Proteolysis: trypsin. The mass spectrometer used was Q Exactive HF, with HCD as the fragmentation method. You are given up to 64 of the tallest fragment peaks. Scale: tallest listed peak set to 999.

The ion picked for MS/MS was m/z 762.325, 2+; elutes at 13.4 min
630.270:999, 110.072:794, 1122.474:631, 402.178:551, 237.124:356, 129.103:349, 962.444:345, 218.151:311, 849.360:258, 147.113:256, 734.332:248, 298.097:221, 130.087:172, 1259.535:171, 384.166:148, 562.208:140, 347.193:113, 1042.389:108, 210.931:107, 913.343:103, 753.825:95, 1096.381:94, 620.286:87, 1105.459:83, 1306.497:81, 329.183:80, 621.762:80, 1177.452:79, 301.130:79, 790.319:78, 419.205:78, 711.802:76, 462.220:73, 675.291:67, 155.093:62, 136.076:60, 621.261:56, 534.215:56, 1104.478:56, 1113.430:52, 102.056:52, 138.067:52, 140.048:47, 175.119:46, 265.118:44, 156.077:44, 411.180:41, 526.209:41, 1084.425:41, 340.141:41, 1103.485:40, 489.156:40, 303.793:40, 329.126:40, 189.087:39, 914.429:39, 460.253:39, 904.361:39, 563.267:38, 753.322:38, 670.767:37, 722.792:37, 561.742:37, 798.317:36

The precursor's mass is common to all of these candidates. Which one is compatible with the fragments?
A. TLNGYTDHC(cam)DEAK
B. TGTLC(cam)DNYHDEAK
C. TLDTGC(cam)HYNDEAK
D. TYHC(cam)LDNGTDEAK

TYHC(cam)LDNGTDEAK, labeled D. Matched b and y ion counts: 8 for A, 7 for B, 7 for C and 22 for D.

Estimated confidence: confident, 99%
Peak labels: 102.056 immonium E; 110.072 immonium H; 129.103 y1-18; 130.087 y1-17; 136.076 immonium Y; 147.113 y1; 218.151 y2; 237.124 a2; 265.118 b2; 298.097 int HC(cam); 301.130 int YH; 329.183 y3-18; 347.193 y3; 384.166 b3-18; 402.178 b3; 411.180 int HC(cam)L; 462.220 y4; 526.209 int HC(cam)LD; 534.215 a4; 561.742 y10^2+; 562.208 b4; 563.267 y5; 620.286 y6; 621.261 y11-18^2+; 621.762 y11-17^2+; 630.270 y11^2+; 675.291 b5; 711.802 y12^2+; 734.332 y7; 753.322 p-18^2+; 790.319 b6; 849.360 y8; 904.361 b7; 962.444 y9; 1122.474 y10; 1177.452 b10; 1259.535 y11; 1306.497 b11